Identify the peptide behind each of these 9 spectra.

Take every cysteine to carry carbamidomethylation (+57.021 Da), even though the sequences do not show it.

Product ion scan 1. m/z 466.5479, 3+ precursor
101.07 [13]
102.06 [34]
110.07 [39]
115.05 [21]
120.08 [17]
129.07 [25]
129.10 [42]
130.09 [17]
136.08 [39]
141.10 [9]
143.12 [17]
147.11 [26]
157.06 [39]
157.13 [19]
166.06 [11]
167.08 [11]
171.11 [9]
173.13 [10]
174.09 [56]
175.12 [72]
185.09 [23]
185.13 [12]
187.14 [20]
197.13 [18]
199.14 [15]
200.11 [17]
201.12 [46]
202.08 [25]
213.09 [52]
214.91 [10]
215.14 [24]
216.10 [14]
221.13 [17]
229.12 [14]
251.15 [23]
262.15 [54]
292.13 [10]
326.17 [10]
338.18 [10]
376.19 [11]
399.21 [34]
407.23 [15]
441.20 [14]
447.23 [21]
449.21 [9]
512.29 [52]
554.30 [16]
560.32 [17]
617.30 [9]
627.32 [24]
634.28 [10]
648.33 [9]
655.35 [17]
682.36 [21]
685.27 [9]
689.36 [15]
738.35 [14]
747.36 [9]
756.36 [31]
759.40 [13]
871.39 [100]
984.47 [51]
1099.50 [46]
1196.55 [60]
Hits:
- NSPDIDEDLHSR [99%]
Fragment matches:
ion	m/z
y_7+	871.39
y_1+	175.12
y_10+	1196.55
a_2+	174.09
y_2+	262.15
y_4+	512.29
PD internal	213.09
y_8+	984.47
y_9+	1099.50
DI-CO internal	201.12
imm(H)	110.07
imm(E)	102.06
y_3+	399.21
y_6+	756.36
b_2+	202.08
y_5+	627.32
SP internal	185.09
LH internal	251.15
y_3++	200.11
DI internal	229.12
PDID internal	441.20
y_6-H2O+	738.35
SP-H2O internal	167.08
LHS internal	338.18
PDI internal	326.17
PDIDED internal	685.27

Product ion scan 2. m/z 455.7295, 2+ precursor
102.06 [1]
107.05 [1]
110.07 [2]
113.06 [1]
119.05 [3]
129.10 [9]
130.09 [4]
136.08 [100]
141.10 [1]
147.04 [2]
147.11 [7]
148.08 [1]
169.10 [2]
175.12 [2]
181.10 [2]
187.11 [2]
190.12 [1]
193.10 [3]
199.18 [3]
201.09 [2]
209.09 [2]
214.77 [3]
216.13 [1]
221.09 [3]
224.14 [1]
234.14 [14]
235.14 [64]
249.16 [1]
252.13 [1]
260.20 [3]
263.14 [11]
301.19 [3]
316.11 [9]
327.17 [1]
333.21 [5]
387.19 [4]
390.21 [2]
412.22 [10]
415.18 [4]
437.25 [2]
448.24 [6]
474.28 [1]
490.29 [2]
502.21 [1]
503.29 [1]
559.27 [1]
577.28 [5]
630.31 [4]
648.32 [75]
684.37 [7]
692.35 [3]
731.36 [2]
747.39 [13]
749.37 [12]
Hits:
- YVAEDVSK [99%]
Fragment matches:
ion	m/z
imm(Y)	136.08
y_6+	648.32
a_2+	235.14
y_2+	234.14
y_7+	747.39
b_2+	263.14
AED internal	316.11
y_1-H2O+	129.10
y_1+	147.11
y_4+	448.24
y_3+	333.21
y_5+	577.28
VAED internal	415.18
y_6-H2O+	630.31
y_1-NH3+	130.09
VS internal	187.11
AE internal	201.09
VS-H2O internal	169.10
y_2-H2O+	216.13
y_5-H2O+	559.27
imm(E)	102.06

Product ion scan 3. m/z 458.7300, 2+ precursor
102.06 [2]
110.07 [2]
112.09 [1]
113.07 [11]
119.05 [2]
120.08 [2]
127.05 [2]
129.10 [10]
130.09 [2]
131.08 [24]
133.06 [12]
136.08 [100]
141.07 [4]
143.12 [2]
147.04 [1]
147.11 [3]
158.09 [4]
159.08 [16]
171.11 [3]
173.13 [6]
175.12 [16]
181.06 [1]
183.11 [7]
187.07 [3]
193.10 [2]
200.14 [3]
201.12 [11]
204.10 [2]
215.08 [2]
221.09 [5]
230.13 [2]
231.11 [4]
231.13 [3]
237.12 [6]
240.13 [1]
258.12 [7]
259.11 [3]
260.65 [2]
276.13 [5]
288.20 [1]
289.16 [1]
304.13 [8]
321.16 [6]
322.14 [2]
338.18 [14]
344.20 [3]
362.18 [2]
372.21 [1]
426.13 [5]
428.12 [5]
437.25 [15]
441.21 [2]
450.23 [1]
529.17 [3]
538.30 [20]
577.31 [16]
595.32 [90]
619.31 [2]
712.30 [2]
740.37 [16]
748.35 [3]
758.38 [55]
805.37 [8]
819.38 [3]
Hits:
- GTYGTVYR [99%]
Fragment matches:
ion	m/z
imm(Y)	136.08
y_5+	595.32
y_6+	758.38
a_2+	131.08
y_4+	538.30
y_5-H2O+	577.31
y_1+	175.12
y_6-H2O+	740.37
b_2+	159.08
y_3+	437.25
y_2+	338.18
TV internal	201.12
b_3-H2O+	304.13
TV-H2O internal	183.11
TV-CO internal	173.13
y_2-NH3+	321.16
YG internal	221.09
b_2-H2O+	141.07
y_1-NH3+	158.09
b_3+	322.14
YG-CO internal	193.10
y_4-H2O++	260.65
imm(R-NH3)	112.09
y_5-H2O++	289.16

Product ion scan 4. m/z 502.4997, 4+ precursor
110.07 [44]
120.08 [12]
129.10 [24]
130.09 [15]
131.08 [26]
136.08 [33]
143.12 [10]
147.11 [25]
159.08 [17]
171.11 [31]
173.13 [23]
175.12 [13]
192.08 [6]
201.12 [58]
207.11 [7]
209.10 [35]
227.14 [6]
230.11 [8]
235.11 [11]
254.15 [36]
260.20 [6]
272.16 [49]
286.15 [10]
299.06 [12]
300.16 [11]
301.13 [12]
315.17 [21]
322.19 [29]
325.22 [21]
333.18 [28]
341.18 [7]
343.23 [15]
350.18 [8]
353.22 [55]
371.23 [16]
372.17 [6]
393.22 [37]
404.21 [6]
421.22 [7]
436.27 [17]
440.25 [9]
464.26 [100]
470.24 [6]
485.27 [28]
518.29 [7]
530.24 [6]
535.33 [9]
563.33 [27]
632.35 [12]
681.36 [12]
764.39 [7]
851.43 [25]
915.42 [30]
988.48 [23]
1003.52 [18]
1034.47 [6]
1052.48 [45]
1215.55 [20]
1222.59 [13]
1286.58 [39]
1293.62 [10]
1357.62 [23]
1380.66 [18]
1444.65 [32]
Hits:
- AHLAAVSAAYHSM[Oxidation]YGNSLK [99%]
Fragment matches:
ion	m/z
b_5+	464.26
SL internal	201.12
y_9+	1052.48
imm(H)	110.07
y_11+	1286.58
b_4+	393.22
b_2+	209.10
imm(Y)	136.08
y_13+	1444.65
AV internal	171.11
y_8+	915.42
b_3+	322.19
b_6+	563.33
SA-CO internal	131.08
y_8-CH4SO+	851.43
y_1+	147.11
y_1-H2O+	129.10
y_12+	1357.62
y_9-CH4SO+	988.48
SL-CO internal	173.13
NSL internal	315.17
y_10+	1215.55
y_13-CH4SO+	1380.66
a_5+	436.27
SA internal	159.08
y_1-NH3+	130.09
y_11-CH4SO+	1222.59
b_7-H2O+	632.35
YH internal	301.13
y_6+	681.36
AY internal	235.11
y_12-CH4SO+	1293.62
AV-CO internal	143.12
a_6+	535.33
SAA internal	230.11
y_7-CH4SO+	764.39
y_5+	518.29
y_6++	341.18
AY-CO internal	207.11
AYH internal	372.17
y_9-H2O+	1034.47
y_2+	260.20

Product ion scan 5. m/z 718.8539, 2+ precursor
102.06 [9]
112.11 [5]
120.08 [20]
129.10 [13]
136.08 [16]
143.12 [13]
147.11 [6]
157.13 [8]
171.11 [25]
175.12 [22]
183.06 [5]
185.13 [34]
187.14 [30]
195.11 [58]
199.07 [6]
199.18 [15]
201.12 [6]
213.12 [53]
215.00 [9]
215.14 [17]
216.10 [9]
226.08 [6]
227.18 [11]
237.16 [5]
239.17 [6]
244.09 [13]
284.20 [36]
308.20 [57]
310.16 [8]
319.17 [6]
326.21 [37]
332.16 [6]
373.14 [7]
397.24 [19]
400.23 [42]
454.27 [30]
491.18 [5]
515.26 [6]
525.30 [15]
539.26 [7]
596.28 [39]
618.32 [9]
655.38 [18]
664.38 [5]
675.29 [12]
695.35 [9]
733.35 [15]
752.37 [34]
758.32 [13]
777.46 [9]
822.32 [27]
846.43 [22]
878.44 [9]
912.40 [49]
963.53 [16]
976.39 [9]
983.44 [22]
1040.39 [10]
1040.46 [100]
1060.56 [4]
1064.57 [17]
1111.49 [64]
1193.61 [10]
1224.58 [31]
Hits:
- NEETGEINIVYR [90%]
Fragment matches:
ion	m/z
y_1+	175.12
b_9-NH3+	983.44
y_9+	1064.57
y_8+	963.53
imm(Y)	136.08
b_2+	244.09
y_10+	1193.61
a_2+	216.10
imm(E)	102.06
y_6+	777.46
b_3+	373.14
b_2-H2O+	226.08
y_5+	664.38

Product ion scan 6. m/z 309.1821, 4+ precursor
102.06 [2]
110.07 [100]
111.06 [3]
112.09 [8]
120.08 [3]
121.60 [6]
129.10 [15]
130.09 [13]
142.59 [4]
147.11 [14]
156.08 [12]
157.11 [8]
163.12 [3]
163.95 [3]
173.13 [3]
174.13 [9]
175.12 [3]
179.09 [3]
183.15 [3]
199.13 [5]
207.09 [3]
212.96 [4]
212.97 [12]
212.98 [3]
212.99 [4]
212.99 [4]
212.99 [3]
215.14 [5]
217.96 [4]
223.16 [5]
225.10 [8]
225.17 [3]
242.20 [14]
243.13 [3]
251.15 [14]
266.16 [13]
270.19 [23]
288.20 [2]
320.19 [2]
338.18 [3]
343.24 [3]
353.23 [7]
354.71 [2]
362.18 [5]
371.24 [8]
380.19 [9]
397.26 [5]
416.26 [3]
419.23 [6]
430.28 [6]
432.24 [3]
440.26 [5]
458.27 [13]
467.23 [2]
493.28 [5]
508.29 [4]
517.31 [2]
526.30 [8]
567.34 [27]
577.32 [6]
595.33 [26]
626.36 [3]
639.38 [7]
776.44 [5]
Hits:
- RLTSHLELHK [99%]
Fragment matches:
ion	m/z
imm(H)	110.07
a_5+	567.34
b_5+	595.33
b_2+	270.19
y_1-H2O+	129.10
y_1+	147.11
a_2+	242.20
HL internal	251.15
y_2-H2O+	266.16
y_1-NH3+	130.09
b_4+	458.27
HLE internal	380.19
b_3+	371.24
y_4+	526.30
SH internal	225.10
imm(R-NH3)	112.09
y_5+	639.38
b_3-H2O+	353.23
b_5-H2O+	577.32
a_4+	430.28
b_7++	419.23
y_3++	199.13
HLE-H2O internal	362.18
y_3+	397.26
HL-CO internal	223.16
HLEL internal	493.28
b_4-H2O+	440.26
LT internal	215.14
y_6+	776.44
y_2++	142.59
y_4-H2O+	508.29
SH-H2O internal	207.09
LE internal	243.13
a_3+	343.24
SHL internal	338.18
y_7++	432.24
imm(E)	102.06
b_6++	354.71
y_5++	320.19
SHLE internal	467.23

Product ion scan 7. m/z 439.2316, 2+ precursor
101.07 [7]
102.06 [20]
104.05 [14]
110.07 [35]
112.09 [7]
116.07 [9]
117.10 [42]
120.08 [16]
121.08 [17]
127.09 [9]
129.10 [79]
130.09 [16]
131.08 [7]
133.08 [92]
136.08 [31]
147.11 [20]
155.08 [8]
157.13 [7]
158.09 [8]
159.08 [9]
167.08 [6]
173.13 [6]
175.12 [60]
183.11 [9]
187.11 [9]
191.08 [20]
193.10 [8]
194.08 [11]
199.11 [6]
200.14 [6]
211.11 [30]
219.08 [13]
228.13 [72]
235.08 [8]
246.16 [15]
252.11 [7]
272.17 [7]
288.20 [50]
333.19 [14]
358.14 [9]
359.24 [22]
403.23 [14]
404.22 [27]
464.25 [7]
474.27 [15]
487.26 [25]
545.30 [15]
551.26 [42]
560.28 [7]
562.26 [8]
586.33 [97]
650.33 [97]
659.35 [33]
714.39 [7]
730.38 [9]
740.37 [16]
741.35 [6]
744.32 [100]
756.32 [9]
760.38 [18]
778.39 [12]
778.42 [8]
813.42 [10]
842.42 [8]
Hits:
- VQVM[Oxidation]ASAR [99%]
Fragment matches:
ion	m/z
y_6-CH4SO+	586.33
y_6+	650.33
b_2+	228.13
y_1+	175.12
y_5+	551.26
b_2-NH3+	211.11
y_4+	404.22
y_5-CH4SO+	487.26
y_7-H2O+	760.38
y_2+	246.16
y_3+	333.19
y_7+	778.39
y_1-NH3+	158.09
imm(Q)	101.07
y_7-CH4SO+	714.39
imm(R-NH3)	112.09
a_2+	200.14

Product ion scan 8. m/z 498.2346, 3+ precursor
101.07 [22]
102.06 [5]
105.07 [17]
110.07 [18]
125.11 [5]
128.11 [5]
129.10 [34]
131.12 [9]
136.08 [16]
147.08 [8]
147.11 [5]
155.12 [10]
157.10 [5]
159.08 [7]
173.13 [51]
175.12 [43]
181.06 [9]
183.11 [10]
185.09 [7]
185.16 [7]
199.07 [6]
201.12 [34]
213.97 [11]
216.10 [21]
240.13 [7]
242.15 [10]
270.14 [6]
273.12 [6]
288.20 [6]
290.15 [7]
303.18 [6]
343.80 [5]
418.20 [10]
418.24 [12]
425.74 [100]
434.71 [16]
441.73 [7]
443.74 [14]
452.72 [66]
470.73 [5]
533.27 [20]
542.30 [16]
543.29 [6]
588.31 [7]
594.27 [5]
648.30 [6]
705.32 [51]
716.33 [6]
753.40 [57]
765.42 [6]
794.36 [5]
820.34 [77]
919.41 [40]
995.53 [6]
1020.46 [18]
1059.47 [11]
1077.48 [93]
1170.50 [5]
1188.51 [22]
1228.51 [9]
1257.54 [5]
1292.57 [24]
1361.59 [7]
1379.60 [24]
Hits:
- LSSQGTVDGDDKDR [99%]
Fragment matches:
ion	m/z
y_10+	1077.48
y_7+	820.34
y_6+	705.32
a_2+	173.13
y_1+	175.12
y_8+	919.41
b_2+	201.12
y_12+	1292.57
y_13+	1379.60
y_11-NH3+	1188.51
imm(Q)	101.07
SQ internal	216.10
y_4+	533.27
y_9+	1020.46
y_3+	418.24
y_10-H2O+	1059.47
b_2-H2O+	183.11
GT internal	159.08
y_2+	290.15
y_13-H2O+	1361.59
b_3-H2O+	270.14
y_2-NH3+	273.12
y_5+	648.30
y_11-H2O++	594.27

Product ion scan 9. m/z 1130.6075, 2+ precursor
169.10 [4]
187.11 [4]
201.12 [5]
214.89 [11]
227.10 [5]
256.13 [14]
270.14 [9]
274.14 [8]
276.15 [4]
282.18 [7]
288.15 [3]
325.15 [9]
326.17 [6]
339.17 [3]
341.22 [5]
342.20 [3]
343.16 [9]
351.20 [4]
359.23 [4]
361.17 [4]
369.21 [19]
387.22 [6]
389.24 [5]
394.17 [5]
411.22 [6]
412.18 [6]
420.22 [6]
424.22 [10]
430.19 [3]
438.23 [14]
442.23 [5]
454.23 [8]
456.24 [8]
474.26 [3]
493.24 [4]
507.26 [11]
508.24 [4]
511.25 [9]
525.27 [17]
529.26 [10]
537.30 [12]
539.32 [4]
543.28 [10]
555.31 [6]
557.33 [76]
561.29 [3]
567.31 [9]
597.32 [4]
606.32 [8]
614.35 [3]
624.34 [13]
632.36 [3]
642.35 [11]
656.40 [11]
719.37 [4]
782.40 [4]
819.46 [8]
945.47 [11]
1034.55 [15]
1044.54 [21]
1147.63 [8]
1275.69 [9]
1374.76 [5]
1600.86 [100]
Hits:
- LSSVSSVPEVQLSQYVPALEK [99%]
Fragment matches:
ion	m/z
y_14+	1600.86
y_5+	557.33
b_4-H2O+	369.21
y_9+	1034.55
SSV-H2O internal	256.13
b_7-H2O+	642.35
y_6+	656.40
b_6-H2O+	543.28
b_3-H2O+	270.14
y_11+	1275.69
PEVQL internal	567.31
y_10+	1147.63
y_7+	819.46
PEVQ internal	454.23
SSV internal	274.14
b_5-H2O+	456.24
PAL internal	282.18
b_4+	387.22
PALE internal	411.22
VPE internal	326.17
y_12+	1374.76
PE internal	227.10
VQL internal	341.22
y_3+	389.24
b_2+	201.12
SSVS internal	361.17
y_5-H2O+	539.32
y_2+	276.15
SV internal	187.11
PA internal	169.10
a_4+	359.23
b_5+	474.26
b_3+	288.15
b_6+	561.29

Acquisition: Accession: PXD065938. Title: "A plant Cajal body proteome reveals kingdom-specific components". The origin of the sample is Nicotiana benthamiana. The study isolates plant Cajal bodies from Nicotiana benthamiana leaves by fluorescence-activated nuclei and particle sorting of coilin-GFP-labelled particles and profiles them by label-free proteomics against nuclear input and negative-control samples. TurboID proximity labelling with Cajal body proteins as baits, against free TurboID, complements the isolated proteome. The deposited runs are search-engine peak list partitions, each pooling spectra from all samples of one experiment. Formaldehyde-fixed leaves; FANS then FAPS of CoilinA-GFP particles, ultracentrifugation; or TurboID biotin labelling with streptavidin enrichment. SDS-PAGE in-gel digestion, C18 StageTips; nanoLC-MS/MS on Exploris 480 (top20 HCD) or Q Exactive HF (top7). The proteins underwent trypsin digestion. These are deconvoluted peaks, so an ion of higher charge, the precursor included, can appear at its 1+ m/z.